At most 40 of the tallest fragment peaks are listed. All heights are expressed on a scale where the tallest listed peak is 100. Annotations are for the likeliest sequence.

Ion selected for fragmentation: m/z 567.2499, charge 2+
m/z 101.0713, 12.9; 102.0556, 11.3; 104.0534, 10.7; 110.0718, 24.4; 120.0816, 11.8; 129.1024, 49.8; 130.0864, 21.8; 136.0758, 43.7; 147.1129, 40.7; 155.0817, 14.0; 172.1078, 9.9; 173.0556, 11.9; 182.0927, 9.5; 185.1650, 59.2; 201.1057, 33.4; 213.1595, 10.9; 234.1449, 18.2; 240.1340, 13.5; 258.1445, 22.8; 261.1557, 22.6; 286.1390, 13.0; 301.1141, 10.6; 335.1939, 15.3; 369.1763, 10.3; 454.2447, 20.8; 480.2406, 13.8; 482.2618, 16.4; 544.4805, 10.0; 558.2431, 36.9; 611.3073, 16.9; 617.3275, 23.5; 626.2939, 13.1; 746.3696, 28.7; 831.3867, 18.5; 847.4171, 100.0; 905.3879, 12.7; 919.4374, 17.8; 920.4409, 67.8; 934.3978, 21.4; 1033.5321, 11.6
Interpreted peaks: 147.11 = y1 +K; 234.14 = y2 +S; 335.19 = y3 +T; 482.26 = y4 +F; 611.31 = y5 +E; 831.39 = y7 +GY; 934.40 = y8 +C; 129.10 = y1-H2O; 130.09 = y1-NH3; 182.09 = b2-H2O; 101.07 = a1; 172.11 = a2; 558.24 = precursor-H2O^2; 102.06 = imm. E; 120.08 = imm. F; 136.08 = imm. Y
Proposed sequence: QACGYEFTSK [99%]
PTMs: none | Molecular formula: C49H72N12O17S | Calculated mass: 1132.4859 Da | Precursor mass error: -0.6 ppm | Intensity explained: 38% | From protein: Cullin-2 (Cul2, Q9D4H8) | Location: 463-472 | Measured neutral mass: 1132.485 Da | Stretches of unproven order: Q1-A2, G4-Y5

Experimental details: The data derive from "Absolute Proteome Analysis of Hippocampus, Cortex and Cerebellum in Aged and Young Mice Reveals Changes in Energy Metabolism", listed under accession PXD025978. Sample source (organism): Mus musculus. Recorded for this sample: strain: C57BL/10J; extract: SDS lysate, MED FASP LysC and trypsin digest. Proteins were subjected to digestion with trypsin. MS2 spectra: HCD, acquired on Q Exactive HF.